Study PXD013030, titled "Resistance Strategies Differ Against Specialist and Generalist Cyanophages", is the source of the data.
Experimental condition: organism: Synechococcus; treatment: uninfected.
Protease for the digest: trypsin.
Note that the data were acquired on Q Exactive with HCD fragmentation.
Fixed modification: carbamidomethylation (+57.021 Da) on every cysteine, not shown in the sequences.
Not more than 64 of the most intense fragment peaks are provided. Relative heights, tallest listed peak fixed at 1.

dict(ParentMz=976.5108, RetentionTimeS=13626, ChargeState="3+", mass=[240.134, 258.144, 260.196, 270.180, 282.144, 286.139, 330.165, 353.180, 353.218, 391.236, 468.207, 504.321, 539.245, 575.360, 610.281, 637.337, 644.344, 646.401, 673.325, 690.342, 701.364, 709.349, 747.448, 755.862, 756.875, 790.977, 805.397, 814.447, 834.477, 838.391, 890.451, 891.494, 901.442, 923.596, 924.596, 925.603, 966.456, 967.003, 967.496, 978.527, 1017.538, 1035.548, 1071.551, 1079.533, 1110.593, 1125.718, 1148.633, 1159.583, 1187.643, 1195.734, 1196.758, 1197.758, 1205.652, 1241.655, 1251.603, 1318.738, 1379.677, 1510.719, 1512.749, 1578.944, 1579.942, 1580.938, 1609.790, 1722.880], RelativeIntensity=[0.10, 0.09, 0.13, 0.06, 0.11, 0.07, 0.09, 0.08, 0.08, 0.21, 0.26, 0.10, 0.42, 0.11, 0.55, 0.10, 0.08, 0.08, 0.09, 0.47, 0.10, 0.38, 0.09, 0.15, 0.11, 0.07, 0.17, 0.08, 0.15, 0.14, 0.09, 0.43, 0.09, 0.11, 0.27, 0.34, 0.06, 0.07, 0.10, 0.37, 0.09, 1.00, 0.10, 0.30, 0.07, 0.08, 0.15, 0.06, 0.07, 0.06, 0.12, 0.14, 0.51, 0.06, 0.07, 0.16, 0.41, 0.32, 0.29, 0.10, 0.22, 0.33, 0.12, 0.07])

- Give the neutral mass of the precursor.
  It comes to 2926.511 Da, via (m/z − 1.00728) × 3.

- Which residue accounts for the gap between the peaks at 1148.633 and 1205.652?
  Here the gap is 57.019, a match for glycine (G) with its residue mass of 57.021.

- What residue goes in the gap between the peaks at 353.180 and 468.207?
  For a gap of 115.027, the match is aspartate (D), with residue mass 115.027.

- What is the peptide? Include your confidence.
  [Gln->pyro-Glu]-QAVADAAVEQIKDGMVLGLGSGSTAALMIK (99%)

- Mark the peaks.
  internal LGS-H2O = 240.134, internal LGS = 258.144, y2 = 260.196, internal VLG = 270.180, b3 = 282.144, internal VAD = 286.139, b4 = 353.180, y3 = 391.236, b5 = 468.207, y4 = 504.321, b6 = 539.245, y5 = 575.360, b7 = 610.281, y6 = 646.401, b14^2 = 690.342, b8 = 709.349, y7 = 747.448, b15^2 = 755.862, b16^2 = 805.397, y8 = 834.477, b9 = 838.391, b18^2 = 890.451, y9 = 891.494, b10 = 966.456, y10 = 978.527, y11-H2O = 1017.538, y11 = 1035.548, b11 = 1079.533, y12 = 1148.633, y13-H2O = 1187.643, y13 = 1205.652, y14 = 1318.738, b14 = 1379.677, b15 = 1510.719, b16 = 1609.790, b17 = 1722.880